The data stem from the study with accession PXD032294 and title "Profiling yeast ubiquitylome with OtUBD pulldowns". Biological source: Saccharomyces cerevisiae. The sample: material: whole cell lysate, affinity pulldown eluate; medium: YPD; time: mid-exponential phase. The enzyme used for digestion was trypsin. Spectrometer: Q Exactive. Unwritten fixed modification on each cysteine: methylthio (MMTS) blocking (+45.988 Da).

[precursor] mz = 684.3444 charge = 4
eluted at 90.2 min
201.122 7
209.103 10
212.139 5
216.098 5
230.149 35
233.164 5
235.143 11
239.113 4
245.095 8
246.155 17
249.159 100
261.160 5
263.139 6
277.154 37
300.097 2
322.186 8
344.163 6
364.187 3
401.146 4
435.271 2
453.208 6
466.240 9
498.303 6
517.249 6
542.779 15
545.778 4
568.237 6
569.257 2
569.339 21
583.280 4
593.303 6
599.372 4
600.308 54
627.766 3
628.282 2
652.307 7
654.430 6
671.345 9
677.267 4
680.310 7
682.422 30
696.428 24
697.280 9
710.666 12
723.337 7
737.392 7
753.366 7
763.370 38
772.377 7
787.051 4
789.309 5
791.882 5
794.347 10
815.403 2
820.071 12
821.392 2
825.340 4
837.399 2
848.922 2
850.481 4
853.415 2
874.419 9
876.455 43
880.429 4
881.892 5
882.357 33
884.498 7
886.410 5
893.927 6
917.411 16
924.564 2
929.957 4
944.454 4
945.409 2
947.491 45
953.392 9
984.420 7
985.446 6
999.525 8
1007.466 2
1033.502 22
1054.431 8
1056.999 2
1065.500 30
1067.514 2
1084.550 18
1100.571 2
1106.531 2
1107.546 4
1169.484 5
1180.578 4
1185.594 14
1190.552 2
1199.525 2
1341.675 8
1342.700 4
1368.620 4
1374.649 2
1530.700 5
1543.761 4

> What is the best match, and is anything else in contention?
IYVTKPM(ox)VNESDGVTHALYPQEAR 99%

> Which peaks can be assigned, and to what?
internal-VT = 201.122; internal-HA = 209.103; internal-TK-18 = 212.139; internal-TK = 230.149; internal-YV-28 = 235.143; internal-TH = 239.113; internal-PM(ox) = 245.095; y2 = 246.155; a2 = 249.159; internal-YV = 263.139; b2 = 277.154; internal-HAL = 322.186; internal-PM(ox)V = 344.163; internal-YVT = 364.187; y9^2 = 542.779; y5-17 = 583.280; y10^2 = 593.303; y5 = 600.308; y12^2 = 671.345; y19^3 = 710.666; y20^3 = 753.366; y6 = 763.370; y14^2 = 772.377; y21^3 = 787.051; y22^3 = 820.071; y23^3 = 874.419; y7 = 876.455; y16^2 = 893.927; b17^2 = 929.957; y8 = 947.491; y19-64^2 = 1033.502; y19^2 = 1065.500; y9-17 = 1067.514; y9 = 1084.550; b20-18^2 = 1107.546; b21^2 = 1180.578; y10 = 1185.594; y12 = 1341.675

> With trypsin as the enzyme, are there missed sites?
No, none.